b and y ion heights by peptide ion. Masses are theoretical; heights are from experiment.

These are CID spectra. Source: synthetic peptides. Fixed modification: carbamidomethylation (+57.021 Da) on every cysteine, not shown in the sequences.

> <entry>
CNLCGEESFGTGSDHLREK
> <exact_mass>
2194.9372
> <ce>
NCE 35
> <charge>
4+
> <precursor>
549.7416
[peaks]
- 182.452: 0.4 [y(4)^3]
- 228.138: 4.2 [y(5)^3]
- 266.480: 0.4 [y(6)^3]
- 273.174: 1.4 [y(4)^2]
- 275.081: 10.2 [b(2)]
- 276.155: 5.7 [y(2)]
- 295.491: 2.4 [y(7)^3]
- 314.498: 2.8 [y(8)^3]
- 341.703: 12.7 [y(5)^2]
- 348.181: 5.1 [y(9)^3]
- 367.188: 11.0 [y(10)^3]
- 388.165: 20.5 [b(3)]
- 399.217: 4.6 [y(6)^2]
- 416.211: 26.0 [y(11)^3]
- 432.257: 17.3 [y(3)]
- 442.733: 12.0 [y(7)^2]
- 445.221: 48.0 [y(12)^3]
- 471.244: 45.1 [y(8)^2]
- 488.236: 23.4 [y(13)^3]
- 521.767: 20.3 [y(9)^2]
- 531.250: 70.6 [y(14)^3]
- 545.341: 2.5 [y(4)]
- 603.600: 4.0 [y(16)^3]
- 605.217: 9.6 [b(5)]
- 623.812: 100.0 [y(11)^2]
- 667.328: 90.2 [y(12)^2]
- 679.309: 1.9 [y(18)^3]
- 682.399: 25.6 [y(5)]
- 683.951: 12.5 [b(18)^3]
- 731.850: 72.6 [y(13)^2]
- 734.260: 25.4 [b(6)]
- 797.426: 2.8 [y(6)]
- 824.882: 8.1 [y(15)^2]
- 826.309: 2.9 [b(15)^2]
- 863.302: 22.9 [b(7)]
- 882.851: 2.6 [b(16)^2]
- 884.458: 2.0 [y(7)]
- 904.897: 0.2 [y(16)^2]
- 941.480: 1.6 [y(8)]
- 950.334: 15.1 [b(8)]
- 960.902: 2.1 [b(17)^2]
- 961.439: 1.0 [y(17)^2]
- 1025.423: 0.4 [b(18)^2]
- 1154.424: 0.6 [b(10)]

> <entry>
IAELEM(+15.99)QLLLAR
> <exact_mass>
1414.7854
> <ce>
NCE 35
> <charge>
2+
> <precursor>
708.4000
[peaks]
- 246.156: 36.9 [y(2)]
- 314.171: 19.3 [b(3)]
- 357.237: 0.2 [y(6)^2]
- 359.240: 100.0 [y(3)]
- 427.255: 8.7 [b(4)]
- 430.755: 1.9 [y(7)^2]
- 472.324: 74.1 [y(4)]
- 495.276: 6.6 [y(8)^2]
- 551.818: 15.2 [y(9)^2]
- 556.298: 10.8 [b(5)]
- 585.408: 27.7 [y(5)]
- 616.339: 33.6 [y(10)^2]
- 651.858: 23.3 [y(11)^2]
- 703.333: 0.3 [b(6)]
- 713.467: 14.6 [y(6)]
- 831.392: 18.4 [b(7)]
- 860.502: 41.7 [y(7)]
- 944.476: 56.2 [b(8)]
- 989.545: 56.7 [y(8)]
- 1057.560: 94.4 [b(9)]
- 1102.629: 35.1 [y(9)]
- 1170.644: 54.2 [b(10)]
- 1231.672: 11.7 [y(10)]
- 1241.681: 34.6 [b(11)]
- 1302.709: 1.2 [y(11)]

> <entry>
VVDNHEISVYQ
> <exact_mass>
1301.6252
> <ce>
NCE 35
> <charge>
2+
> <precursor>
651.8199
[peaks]
- 199.144: 0.4 [b(2)]
- 283.140: 0.1 [b(5)^2]
- 310.140: 66.1 [y(2)]
- 314.171: 0.5 [b(3)]
- 404.203: 0.1 [b(7)^2]
- 409.208: 2.7 [y(3)]
- 428.214: 0.1 [b(4)]
- 447.719: 0.3 [b(8)^2]
- 496.240: 11.3 [y(4)]
- 497.254: 4.1 [b(9)^2]
- 552.751: 2.0 [y(9)^2]
- 565.273: 7.2 [b(5)]
- 578.785: 10.8 [b(10)^2]
- 602.286: 0.9 [y(10)^2]
- 609.324: 1.9 [y(5)]
- 694.315: 2.4 [b(6)]
- 738.367: 0.5 [y(6)]
- 807.400: 34.4 [b(7)]
- 875.426: 0.5 [y(7)]
- 894.432: 10.0 [b(8)]
- 989.469: 1.0 [y(8)]
- 993.500: 100.0 [b(9)]
- 1104.496: 5.1 [y(9)]
- 1156.563: 53.8 [b(10)]

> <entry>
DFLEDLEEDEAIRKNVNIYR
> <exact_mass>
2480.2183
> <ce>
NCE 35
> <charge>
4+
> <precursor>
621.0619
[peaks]
- 175.119: 2.7 [y(1)]
- 226.137: 0.5 [y(3)^2]
- 263.103: 100.0 [b(2)]
- 283.158: 0.1 [y(4)^2]
- 338.182: 1.0 [y(2)]
- 354.877: 0.6 [y(8)^3]
- 376.187: 39.7 [b(3)]
- 389.714: 0.7 [y(6)^2]
- 392.572: 1.0 [y(9)^3]
- 416.251: 5.1 [y(10)^3]
- 451.266: 1.0 [y(3)]
- 459.265: 8.5 [y(11)^3]
- 505.229: 21.0 [b(4)]
- 531.812: 4.7 [y(8)^2]
- 565.309: 5.3 [y(4)]
- 568.609: 2.6 [b(14)^3]
- 583.636: 92.8 [y(14)^3]
- 588.354: 10.0 [y(9)^2]
- 606.623: 4.2 [b(15)^3]
- 623.873: 1.6 [y(10)^2]
- 639.646: 0.7 [b(16)^3]
- 659.673: 3.6 [y(16)^3]
- 664.378: 5.0 [y(5)]
- 677.660: 1.0 [b(17)^3]
- 688.394: 7.5 [y(11)^2]
- 715.355: 8.6 [b(18)^3]
- 733.340: 15.7 [b(6)]
- 745.907: 6.1 [y(12)^2]
- 778.421: 5.5 [y(6)]
- 788.362: 3.8 [b(13)^2]
- 789.404: 3.8 [y(19)^3]
- 810.429: 25.8 [y(13)^2]
- 852.410: 1.5 [b(14)^2]
- 862.383: 2.3 [b(7)]
- 874.950: 9.4 [y(14)^2]
- 906.516: 0.7 [y(7)]
- 909.431: 0.3 [b(15)^2]
- 931.492: 2.5 [y(15)^2]
- 989.005: 5.1 [y(16)^2]
- 991.425: 0.9 [b(8)]
- 1015.987: 0.2 [b(17)^2]
- 1053.527: 0.4 [y(17)^2]
- 1072.529: 0.1 [b(18)^2]
- 1106.452: 0.5 [b(9)]
- 1175.701: 0.1 [y(9)]
- 1235.495: 0.5 [b(10)]
- 1306.532: 0.2 [b(11)]

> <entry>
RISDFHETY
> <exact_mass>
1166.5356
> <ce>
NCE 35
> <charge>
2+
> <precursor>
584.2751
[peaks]
- 182.081: 4.3 [y(1)]
- 270.192: 0.8 [b(2)]
- 283.129: 8.3 [y(2)]
- 310.164: 0.1 [b(5)^2]
- 357.224: 1.2 [b(3)]
- 378.693: 33.4 [b(6)^2]
- 406.167: 0.1 [y(6)^2]
- 412.171: 1.6 [y(3)]
- 443.214: 87.2 [b(7)^2]
- 449.682: 0.2 [y(7)^2]
- 472.251: 76.4 [b(4)]
- 493.738: 100.0 [b(8)^2]
- 506.225: 0.1 [y(8)^2]
- 549.230: 4.0 [y(4)]
- 619.320: 22.6 [b(5)]
- 696.299: 19.9 [y(5)]
- 756.379: 32.2 [b(6)]
- 811.326: 0.5 [y(6)]
- 885.421: 18.1 [b(7)]
- 898.358: 0.7 [y(7)]
- 986.469: 0.3 [b(8)]
- 1011.442: 0.4 [y(8)]

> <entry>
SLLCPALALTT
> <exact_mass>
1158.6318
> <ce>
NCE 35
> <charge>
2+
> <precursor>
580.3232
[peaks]
- 201.123: 21.4 [b(2)]
- 221.113: 7.2 [y(2)]
- 314.207: 41.7 [b(3)]
- 334.197: 5.4 [y(3)]
- 405.234: 34.7 [y(4)]
- 474.238: 68.9 [b(4)]
- 518.318: 6.0 [y(5)]
- 571.291: 80.0 [b(5)]
- 589.356: 0.7 [y(6)]
- 642.328: 7.1 [b(6)]
- 686.408: 39.7 [y(7)]
- 755.412: 100.0 [b(7)]
- 826.449: 29.0 [b(8)]
- 846.439: 20.5 [y(8)]
- 939.533: 27.1 [b(9)]
- 959.523: 10.8 [y(9)]
- 1040.581: 3.8 [b(10)]
- 1072.607: 0.1 [y(10)]

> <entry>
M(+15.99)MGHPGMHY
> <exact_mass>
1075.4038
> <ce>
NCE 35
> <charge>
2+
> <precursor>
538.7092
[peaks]
- 182.081: 33.9 [y(1)]
- 237.085: 1.9 [b(4)^2]
- 254.105: 12.0 [y(4)^2]
- 279.083: 11.0 [b(2)]
- 314.123: 0.7 [b(6)^2]
- 319.140: 10.7 [y(2)]
- 336.105: 9.7 [b(3)]
- 371.160: 4.9 [y(6)^2]
- 399.671: 8.4 [y(7)^2]
- 448.172: 100.0 [b(8)^2]
- 450.181: 4.1 [y(3)]
- 465.191: 5.5 [y(8)^2]
- 473.164: 49.6 [b(4)]
- 507.202: 45.5 [y(4)]
- 570.216: 1.8 [b(5)]
- 604.255: 68.3 [y(5)]
- 627.238: 0.5 [b(6)]
- 741.314: 9.2 [y(6)]
- 758.278: 12.5 [b(7)]
- 798.335: 26.9 [y(7)]
- 895.337: 29.9 [b(8)]
- 929.376: 3.3 [y(8)]